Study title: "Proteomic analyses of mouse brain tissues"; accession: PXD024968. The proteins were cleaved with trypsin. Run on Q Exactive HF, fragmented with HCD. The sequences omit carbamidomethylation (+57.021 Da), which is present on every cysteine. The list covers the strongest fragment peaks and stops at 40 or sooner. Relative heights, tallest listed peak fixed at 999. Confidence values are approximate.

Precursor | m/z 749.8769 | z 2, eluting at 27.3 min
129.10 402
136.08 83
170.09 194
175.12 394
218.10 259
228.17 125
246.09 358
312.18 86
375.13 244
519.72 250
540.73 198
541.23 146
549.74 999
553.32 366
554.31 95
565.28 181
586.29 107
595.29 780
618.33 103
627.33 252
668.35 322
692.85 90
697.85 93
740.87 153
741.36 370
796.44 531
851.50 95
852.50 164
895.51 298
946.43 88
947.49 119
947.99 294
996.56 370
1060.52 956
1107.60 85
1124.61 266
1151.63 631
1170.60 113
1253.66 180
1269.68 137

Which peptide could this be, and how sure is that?
NMEQTVKDLQHR, 99%

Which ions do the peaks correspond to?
{"175.12": "y1", "218.10": "a2", "228.17": "int. VK", "246.09": "b2", "312.18": "y2", "375.13": "b3", "553.32": "y4", "618.33": "y10-H2O++", "627.33": "y10++", "668.35": "y5", "692.85": "y11++", "740.87": "precursor-H2O++", "741.36": "precursor-NH3++", "796.44": "y6", "895.51": "y7", "946.43": "b8", "996.56": "y8", "1107.60": "y9-NH3", "1124.61": "y9", "1253.66": "y10"}

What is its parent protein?
Myosin-4 (Myh4, Q5SX39), residues 1789 to 1800 (not unique: other genes encoding it, 1).

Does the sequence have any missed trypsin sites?
1, located after K7.